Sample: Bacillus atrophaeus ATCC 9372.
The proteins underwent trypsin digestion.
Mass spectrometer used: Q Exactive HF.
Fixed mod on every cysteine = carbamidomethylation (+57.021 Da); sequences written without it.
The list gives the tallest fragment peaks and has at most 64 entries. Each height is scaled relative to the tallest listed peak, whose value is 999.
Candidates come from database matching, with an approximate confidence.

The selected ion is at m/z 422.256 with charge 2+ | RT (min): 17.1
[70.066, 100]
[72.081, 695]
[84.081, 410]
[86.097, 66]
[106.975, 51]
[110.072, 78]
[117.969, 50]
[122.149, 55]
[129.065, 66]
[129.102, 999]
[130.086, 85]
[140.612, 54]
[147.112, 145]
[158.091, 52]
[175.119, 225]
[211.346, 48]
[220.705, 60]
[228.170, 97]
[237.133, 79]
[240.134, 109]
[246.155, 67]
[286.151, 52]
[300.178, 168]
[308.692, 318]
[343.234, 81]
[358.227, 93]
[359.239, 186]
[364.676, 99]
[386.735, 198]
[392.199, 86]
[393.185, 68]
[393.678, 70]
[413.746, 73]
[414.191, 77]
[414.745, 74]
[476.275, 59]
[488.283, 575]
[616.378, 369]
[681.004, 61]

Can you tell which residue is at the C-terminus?
Arginine, written R.

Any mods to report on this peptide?
No, nothing to report.

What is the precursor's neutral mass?
842.497 Da = 2 × (m/z − 1.00728).

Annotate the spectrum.
Imm-V (72.081), Imm-K-NH3 (84.081), Imm-L/I (86.097), b2 (129.065), y1-NH3 (158.091), y1 (175.119), internal-VK (228.170), y2 (246.155), y5-NH3(2+) (300.178), y5(2+) (308.692), y6(2+) (358.227), y3 (359.239), y7(2+) (386.735), parent-NH3(2+) (413.746), y4 (488.283), y5 (616.378)

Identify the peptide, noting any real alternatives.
{"AGVKEIAR": 0.99}